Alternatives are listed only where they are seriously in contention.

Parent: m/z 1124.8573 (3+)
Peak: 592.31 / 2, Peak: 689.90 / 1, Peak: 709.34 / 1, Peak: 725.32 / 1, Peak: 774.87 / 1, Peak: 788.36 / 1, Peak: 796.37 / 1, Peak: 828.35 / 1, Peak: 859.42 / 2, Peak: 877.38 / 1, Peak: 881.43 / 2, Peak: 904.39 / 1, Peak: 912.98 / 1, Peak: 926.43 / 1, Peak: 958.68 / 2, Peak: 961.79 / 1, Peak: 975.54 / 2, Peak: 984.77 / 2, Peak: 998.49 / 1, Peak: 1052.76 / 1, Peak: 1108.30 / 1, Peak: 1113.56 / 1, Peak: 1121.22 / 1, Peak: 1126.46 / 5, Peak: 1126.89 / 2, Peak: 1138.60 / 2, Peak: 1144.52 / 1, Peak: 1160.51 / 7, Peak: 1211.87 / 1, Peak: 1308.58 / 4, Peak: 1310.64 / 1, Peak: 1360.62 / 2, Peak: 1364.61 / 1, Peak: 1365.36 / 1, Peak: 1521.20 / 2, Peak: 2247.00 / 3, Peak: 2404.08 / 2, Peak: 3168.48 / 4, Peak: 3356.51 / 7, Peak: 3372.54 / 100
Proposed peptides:
1) AHQTGETVTGSGTQTQAGATQTVEQDSSH(ox)QTGR (prob. 35%)
Annotation:
ion	m/z
b7	725.32
y7	788.36
y10	1160.51
y12	1360.62
y21	2247.00
p	3372.54

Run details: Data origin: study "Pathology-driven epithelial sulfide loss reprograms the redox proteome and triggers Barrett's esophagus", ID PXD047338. This sample is of Homo sapiens origin. The sample: material: esophageal biopsy. Digestion was done with trypsin. These spectra were measured on timsTOF Pro 2.